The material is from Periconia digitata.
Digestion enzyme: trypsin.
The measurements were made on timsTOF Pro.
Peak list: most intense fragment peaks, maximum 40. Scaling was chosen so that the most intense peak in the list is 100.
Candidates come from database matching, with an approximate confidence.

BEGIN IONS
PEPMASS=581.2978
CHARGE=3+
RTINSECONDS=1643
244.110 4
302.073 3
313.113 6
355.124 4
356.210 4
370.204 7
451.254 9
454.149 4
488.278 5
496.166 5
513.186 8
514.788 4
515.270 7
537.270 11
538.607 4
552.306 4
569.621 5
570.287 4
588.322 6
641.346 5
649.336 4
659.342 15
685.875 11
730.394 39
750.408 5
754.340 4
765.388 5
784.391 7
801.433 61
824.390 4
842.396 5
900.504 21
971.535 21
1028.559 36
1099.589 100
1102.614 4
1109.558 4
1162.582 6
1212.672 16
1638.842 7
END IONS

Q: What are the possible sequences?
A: NQEASIAGAVAAAHYIR - near certain, 99%

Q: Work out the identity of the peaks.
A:
- b3-NH3, 355.124
- b5-NH3, 513.186
- y10++, 514.788
- y4, 588.322
- y13-H2O++, 641.346
- y14++, 685.875
- y6, 730.394
- y15++, 750.408
- b8-NH3, 754.340
- b16++, 784.391
- y7, 801.433
- b9-H2O, 824.390
- b9, 842.396
- y8, 900.504
- y9, 971.535
- y10, 1028.559
- y11, 1099.589
- y12, 1212.672

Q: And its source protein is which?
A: Fructose-bisphosphate aldolase (PDIGIT_LOCUS13135, A0A9W4UQG6), residues 79 to 95.

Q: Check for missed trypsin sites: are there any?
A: No.